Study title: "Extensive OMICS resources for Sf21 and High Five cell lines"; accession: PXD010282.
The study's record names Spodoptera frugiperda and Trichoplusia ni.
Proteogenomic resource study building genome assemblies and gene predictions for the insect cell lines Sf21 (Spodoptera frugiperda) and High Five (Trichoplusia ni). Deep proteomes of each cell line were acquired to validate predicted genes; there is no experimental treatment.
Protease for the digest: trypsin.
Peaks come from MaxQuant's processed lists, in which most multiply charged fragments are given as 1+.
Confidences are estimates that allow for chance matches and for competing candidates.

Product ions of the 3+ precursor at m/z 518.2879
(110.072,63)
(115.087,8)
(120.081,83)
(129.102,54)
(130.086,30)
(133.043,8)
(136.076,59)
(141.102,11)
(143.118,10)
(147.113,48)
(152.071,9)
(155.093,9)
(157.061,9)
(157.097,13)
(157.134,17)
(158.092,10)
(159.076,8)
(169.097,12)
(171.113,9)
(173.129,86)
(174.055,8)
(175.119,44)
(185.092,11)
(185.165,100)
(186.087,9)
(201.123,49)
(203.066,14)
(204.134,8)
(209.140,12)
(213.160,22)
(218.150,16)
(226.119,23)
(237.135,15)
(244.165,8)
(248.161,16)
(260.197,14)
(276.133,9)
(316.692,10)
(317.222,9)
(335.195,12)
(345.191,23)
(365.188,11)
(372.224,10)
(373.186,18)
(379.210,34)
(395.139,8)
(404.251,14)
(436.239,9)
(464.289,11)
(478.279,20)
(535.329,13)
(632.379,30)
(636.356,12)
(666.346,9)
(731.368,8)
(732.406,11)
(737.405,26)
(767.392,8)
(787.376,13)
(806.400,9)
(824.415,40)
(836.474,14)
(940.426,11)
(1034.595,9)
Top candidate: IQHVVQESPAGFLK
Certainty: near certain
Modified residues: none; Calculated monoisotopic mass: 1551.8409 Da; Matched intensity: 35%; Neutral mass: 1551.842 Da
Fragment annotation: 120.081 is imm. F; 110.072 is imm. H; 129.102 is y1-H2O; 147.113 is y1; 379.210 is b3; 130.086 is y1-NH3; 632.379 is y6; 226.119 is PAG internal; 478.279 is b4; 373.186 is PAGF internal; 260.197 is y2; 535.329 is y5; 464.289 is y4; 316.692 is y6(2+); 276.133 is AGF internal; 204.134 is y3(2+)